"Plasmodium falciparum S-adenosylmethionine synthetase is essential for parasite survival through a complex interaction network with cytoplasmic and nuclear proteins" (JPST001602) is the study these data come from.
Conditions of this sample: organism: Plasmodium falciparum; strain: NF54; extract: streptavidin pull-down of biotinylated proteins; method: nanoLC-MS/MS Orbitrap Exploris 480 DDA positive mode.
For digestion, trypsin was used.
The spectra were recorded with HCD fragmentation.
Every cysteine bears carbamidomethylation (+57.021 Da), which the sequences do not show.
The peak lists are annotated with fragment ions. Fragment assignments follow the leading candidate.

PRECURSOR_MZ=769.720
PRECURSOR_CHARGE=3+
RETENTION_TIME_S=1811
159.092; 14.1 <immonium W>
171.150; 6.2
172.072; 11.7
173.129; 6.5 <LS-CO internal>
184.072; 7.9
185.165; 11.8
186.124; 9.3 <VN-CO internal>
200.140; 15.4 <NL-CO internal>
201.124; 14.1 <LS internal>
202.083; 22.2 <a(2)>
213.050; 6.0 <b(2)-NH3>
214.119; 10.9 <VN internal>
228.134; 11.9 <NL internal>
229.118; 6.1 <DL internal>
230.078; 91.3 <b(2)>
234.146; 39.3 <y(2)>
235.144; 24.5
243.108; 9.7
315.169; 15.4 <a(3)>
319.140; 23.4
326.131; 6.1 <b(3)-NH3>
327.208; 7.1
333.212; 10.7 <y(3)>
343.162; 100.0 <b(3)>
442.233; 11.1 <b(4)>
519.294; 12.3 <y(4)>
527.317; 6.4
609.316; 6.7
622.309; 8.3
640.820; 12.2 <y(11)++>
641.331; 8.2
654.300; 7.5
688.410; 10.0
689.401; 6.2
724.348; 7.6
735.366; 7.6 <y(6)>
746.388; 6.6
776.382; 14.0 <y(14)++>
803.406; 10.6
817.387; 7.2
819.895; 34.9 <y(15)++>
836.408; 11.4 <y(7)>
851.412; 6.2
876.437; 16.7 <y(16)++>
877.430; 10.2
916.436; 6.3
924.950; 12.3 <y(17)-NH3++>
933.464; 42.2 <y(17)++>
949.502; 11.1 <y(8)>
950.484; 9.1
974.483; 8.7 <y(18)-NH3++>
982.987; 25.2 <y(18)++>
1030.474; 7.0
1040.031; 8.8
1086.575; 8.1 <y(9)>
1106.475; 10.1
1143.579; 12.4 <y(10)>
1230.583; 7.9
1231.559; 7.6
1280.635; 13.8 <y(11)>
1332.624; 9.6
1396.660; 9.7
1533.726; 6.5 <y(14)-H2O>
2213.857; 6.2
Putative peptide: NDLVNLSGVDHGHLTSEWVSK
Conf.: 99%
Close rivals: none found
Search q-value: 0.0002 | Measured neutral mass: 2306.138 Da | Order not shown by the fragments: N1-D2, G8-D10, S16-E17, S20-K21